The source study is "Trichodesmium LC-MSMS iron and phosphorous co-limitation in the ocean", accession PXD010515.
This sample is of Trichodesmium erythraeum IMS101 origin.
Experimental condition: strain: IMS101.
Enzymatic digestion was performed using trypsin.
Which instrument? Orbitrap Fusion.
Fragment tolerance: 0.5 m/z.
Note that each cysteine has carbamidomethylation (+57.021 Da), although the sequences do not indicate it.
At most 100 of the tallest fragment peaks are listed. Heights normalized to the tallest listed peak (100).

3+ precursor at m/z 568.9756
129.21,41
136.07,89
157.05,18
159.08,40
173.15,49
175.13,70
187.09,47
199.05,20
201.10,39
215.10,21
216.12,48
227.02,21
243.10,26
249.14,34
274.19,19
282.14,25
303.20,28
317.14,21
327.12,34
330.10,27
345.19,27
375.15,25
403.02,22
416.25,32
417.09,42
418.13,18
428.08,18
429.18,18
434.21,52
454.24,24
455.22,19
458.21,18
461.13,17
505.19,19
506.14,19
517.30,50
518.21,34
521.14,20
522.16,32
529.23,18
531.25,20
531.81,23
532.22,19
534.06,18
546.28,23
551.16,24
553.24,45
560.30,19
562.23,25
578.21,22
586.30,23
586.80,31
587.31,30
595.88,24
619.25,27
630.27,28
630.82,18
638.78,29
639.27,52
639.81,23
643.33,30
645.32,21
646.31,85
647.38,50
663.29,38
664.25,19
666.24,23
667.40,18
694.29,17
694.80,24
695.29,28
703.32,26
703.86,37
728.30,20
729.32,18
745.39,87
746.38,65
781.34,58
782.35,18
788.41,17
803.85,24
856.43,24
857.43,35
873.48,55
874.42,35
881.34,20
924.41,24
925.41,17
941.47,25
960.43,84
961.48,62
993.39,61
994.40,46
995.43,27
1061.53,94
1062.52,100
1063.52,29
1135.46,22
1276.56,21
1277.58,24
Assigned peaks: 175.13 is y1, 303.20 is y2, 416.25 is y3, 517.30 is y4, 646.31 is y5, 745.39 is y6, 873.48 is y7, 1061.53 is y9, 531.25 is y9^2, 1276.56 is y11, 639.27 is y11^2, 703.86 is y12^2, 803.85 is y14^2, 187.09 is b2, 417.09 is b8^2, 645.32 is b12^2, 157.05 is y1-H2O, 856.43 is y7-NH3, 282.14 is b3-H2O, 159.08 is a2, 728.30 is b7-NH3 or y6-NH3, 960.43 is b9 or y8, 874.42 is y7 isotope
Possible peptides:
#1 VSLESQTSQVETLKR - confident, 99%
Mods: none
Mass error: -0.2 ppm
Observed mass: 1703.905 Da
Stretches of unproven order: S5-Q6, T7-S8